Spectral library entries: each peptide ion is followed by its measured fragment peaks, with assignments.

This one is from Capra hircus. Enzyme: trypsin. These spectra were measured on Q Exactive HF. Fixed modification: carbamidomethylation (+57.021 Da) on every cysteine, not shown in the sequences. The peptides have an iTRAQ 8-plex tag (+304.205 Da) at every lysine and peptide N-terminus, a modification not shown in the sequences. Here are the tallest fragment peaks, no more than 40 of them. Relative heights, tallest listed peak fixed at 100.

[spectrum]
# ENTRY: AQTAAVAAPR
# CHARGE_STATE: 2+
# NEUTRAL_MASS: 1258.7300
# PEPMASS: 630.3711
(140.082 6)
(141.103 11)
(145.100 6)
(147.108 8)
(165.118 6)
(175.119 11) = y1
(201.182 26)
(205.190 11)
(219.192 10)
(255.146 31) = y2-NH3
(272.172 16) = y2
(304.226 7)
(305.210 6) = tag ion
(326.183 9) = y3-NH3
(329.694 7)
(338.699 6)
(343.207 9) = y3
(374.216 6)
(376.247 29) = b1
(414.244 13) = y4
(443.223 5)
(504.306 10) = b2
(513.317 8) = y5
(584.353 12) = y6
(605.355 6) = b3
(655.388 15) = y7
(676.391 10) = b4
(747.428 22) = b5
(756.438 18) = y8
(846.493 10) = b6
(867.469 6) = y9-NH3
(884.495 26) = y9
(911.508 6)
(917.533 6) = b7
(955.533 100)
(1041.551 15)
(1101.631 6)
(1111.624 11)
(1117.638 13)
(1119.642 27)
Chance of being right: 99%

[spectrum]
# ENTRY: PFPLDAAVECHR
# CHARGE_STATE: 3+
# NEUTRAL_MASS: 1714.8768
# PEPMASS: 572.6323
(110.071 6) = immonium H
(136.076 4)
(147.109 4)
(158.092 5) = y1-NH3
(175.119 15) = y1
(183.149 34)
(187.108 9)
(201.182 7)
(203.184 4)
(211.144 24)
(215.102 33)
(217.134 40)
(219.193 4)
(229.119 7)
(245.129 9)
(258.110 4)
(326.172 14)
(328.187 22)
(331.209 4)
(352.708 4)
(374.207 15)
(397.206 4)
(445.278 4)
(472.209 5) = y3
(494.272 16)
(601.253 5) = y4
(607.354 10)
(683.294 4) = y5-NH3
(687.390 6)
(700.315 5) = y5
(704.410 100)
(771.357 5) = y6
(817.494 10)
(842.392 11) = y7
(930.578 7)
(940.398 4) = y8-NH3
(957.419 13) = y8
(1045.604 5)
(1070.503 5) = y9
(1167.559 13) = y10
Chance of being right: 99%

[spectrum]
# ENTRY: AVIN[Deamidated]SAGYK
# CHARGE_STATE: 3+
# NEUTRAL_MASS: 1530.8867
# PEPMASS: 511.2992
(129.066 5) = int(AG)
(131.082 3)
(136.076 66) = immonium Y
(139.087 3)
(141.091 5)
(145.100 6)
(147.109 11)
(149.116 5)
(153.108 6)
(157.060 5)
(175.071 7) = int(N[Deamidated]S-CO)
(185.055 8) = int(N[Deamidated]S-H2O)
(186.040 3)
(193.097 16)
(201.182 14)
(203.066 4) = int(N[Deamidated]S)
(203.183 14)
(205.190 6)
(219.192 12)
(221.194 11)
(223.201 5)
(229.119 4) = int(IN[Deamidated])
(298.140 3)
(305.207 9)
(307.692 5) = y2^2+
(348.251 5) = a1
(375.241 5)
(376.245 100) = b1
(447.319 15) = a2
(451.314 50) = y1
(474.319 3)
(475.313 84) = b2
(483.316 5)
(588.398 16) = b3
(614.378 8) = y2
(671.398 17) = y3
(703.426 7) = b4
(742.442 5) = y4
(772.448 7) = b5-H2O
(790.453 4) = b5
Chance of being right: 99%

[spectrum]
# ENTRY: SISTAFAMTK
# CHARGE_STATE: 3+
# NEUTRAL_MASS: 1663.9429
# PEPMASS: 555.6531
(104.053 53) = immonium M
(141.093 14)
(141.103 13)
(143.104 13)
(145.100 26)
(147.110 27)
(175.091 14)
(191.104 63)
(201.182 58)
(203.184 29)
(205.191 13)
(219.114 17) = int(AF)
(219.192 56)
(221.194 24)
(244.162 16)
(287.679 14)
(305.209 24) = tag ion
(329.194 41)
(338.203 24)
(373.720 23)
(374.230 42)
(392.241 77) = b1
(418.290 19)
(451.315 100) = y1
(487.314 14) = b2-H2O
(505.326 37) = b2
(552.363 82) = y2
(562.350 13)
(574.348 39) = b3-H2O
(592.360 27) = b3
(657.385 16)
(665.398 18) = y3-H2O
(675.394 83) = b4-H2O
(683.405 33) = y3
(693.407 53) = b4
(736.439 21) = y4-H2O
(746.431 35) = b5-H2O
(754.441 13) = y4
(764.442 100) = b5
(911.517 32) = b6
Chance of being right: 99%